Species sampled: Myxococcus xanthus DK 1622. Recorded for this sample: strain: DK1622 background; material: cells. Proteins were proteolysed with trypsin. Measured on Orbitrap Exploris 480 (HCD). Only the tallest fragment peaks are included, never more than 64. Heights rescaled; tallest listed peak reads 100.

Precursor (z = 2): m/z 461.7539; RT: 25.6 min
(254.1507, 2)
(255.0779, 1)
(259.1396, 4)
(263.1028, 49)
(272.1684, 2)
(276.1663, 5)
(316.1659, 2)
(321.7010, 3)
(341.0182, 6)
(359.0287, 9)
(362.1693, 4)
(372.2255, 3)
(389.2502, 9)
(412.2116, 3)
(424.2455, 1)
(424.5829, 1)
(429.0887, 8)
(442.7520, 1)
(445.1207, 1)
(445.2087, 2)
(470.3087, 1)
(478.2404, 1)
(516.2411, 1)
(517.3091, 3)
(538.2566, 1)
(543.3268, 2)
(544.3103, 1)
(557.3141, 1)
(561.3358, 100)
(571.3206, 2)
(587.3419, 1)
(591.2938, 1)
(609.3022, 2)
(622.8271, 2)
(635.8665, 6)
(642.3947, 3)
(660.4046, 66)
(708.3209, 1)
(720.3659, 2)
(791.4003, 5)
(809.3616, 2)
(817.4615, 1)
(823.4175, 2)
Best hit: DFVTALTR (99%)
Calculated monoisotopic mass: 921.4920 Da
Precursor error: +1.4 ppm
Cleavages seen: 4 of 7
Protein: Lipoprotein (MXAN_7333, Q1CVX7)
Location: 263-270
Protein's organism: Myxococcus xanthus
Neutral mass: 921.493 Da
Order not fixed by the main ion series: D1-F2, T4-A5, T7-R8
Identified fragments:
259.14  y2-NH3
263.10  b2
272.17  y5-H2O²⁺
276.17  y2
321.70  y6-H2O²⁺
362.17  b3
372.23  y3-NH3
389.25  y3
445.21  b4-H2O
516.24  b5-H2O
543.33  y5-H2O
544.31  y5-NH3
561.34  y5
642.39  y6-H2O
660.40  y6